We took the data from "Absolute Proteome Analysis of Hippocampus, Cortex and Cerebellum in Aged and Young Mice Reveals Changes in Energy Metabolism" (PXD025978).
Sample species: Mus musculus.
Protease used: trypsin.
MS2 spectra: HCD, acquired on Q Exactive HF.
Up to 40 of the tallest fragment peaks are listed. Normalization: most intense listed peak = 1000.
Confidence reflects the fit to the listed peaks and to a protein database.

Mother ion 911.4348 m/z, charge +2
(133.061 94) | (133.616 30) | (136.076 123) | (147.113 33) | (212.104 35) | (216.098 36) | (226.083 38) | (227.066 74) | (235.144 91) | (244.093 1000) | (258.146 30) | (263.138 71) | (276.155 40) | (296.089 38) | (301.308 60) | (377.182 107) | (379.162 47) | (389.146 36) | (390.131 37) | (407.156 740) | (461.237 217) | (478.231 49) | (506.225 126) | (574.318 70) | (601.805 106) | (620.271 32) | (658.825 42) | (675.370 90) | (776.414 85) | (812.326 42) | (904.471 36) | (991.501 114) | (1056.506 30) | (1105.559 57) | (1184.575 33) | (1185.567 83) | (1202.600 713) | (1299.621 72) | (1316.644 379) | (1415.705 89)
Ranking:
- DQYVNPNSQTTLGQEK (confidence 99%)
PTMs: none
Formula: C76H120N22O30
Calculated mass: 1820.8541 Da
Precursor mass error: +0.5 ppm
Matched intensity: 94%
Backbone bonds with an ion: 13 of 15
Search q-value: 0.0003
From protein: Brefeldin A-inhibited guanine nucleotide-exchange protein 1 (Arfgef1, G3X9K3)
Protein positions: 626-641
Measured neutral mass: 1820.855 Da
Order taken from the database: D1-Q2, G13-Q14
Assignments:
136.076 Y immonium
147.113 y1
212.104 internal NP
216.098 a2
226.083 b2-H2O
227.066 b2-NH3
235.144 internal YV-CO
244.093 b2
258.146 y2-H2O
263.138 internal YV
276.155 y2
377.182 internal YVN
379.162 a3
389.146 b3-H2O
390.131 b3-NH3
407.156 b3
461.237 y4
478.231 a4
506.225 b4
574.318 y5
601.805 y11++
620.271 b5
658.825 y12++
675.370 y6
776.414 y7
904.471 y8
991.501 y9
1105.559 y10
1185.567 y11-NH3
1202.600 y11
1299.621 y12-NH3
1316.644 y12
1415.705 y13